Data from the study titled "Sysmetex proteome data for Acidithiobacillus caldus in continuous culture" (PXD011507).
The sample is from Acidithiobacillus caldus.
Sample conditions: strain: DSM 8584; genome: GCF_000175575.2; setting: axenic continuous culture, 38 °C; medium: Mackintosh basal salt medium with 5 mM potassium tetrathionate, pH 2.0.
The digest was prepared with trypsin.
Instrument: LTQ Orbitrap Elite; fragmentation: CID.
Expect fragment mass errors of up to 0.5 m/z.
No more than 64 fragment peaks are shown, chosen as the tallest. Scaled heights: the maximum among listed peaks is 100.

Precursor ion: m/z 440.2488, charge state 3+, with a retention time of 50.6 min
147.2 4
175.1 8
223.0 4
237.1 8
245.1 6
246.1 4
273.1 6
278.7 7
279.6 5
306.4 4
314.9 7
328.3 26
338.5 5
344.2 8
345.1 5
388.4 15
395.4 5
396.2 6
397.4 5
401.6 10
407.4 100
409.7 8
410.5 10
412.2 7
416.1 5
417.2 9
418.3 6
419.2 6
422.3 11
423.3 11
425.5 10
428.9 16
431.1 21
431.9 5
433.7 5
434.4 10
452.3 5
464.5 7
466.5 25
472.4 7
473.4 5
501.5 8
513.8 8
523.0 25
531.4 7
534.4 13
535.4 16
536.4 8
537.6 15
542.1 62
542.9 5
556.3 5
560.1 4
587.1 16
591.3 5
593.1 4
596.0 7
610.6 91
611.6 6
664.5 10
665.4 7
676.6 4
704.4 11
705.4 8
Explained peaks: 407.4: y9+++ | 610.6: y9++ | 542.1: y8++ | 328.3: b5++ | 523.0: b8++ | 466.5: b7++ | 587.1: b9++ | 388.4: y3 | 664.5: y5 | 434.4: p-H2O+++ | 409.7: b6++ | 501.5: y4 | 237.1: b2 | 147.2: y1
First choice: VHRFDYLLQK
Certainty: near certain
Calculated monoisotopic mass: 1317.7194 Da
Precursor error: +3.9 ppm
Backbone bonds with an ion: 7 of 9
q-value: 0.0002
Observed mass: 1317.725 Da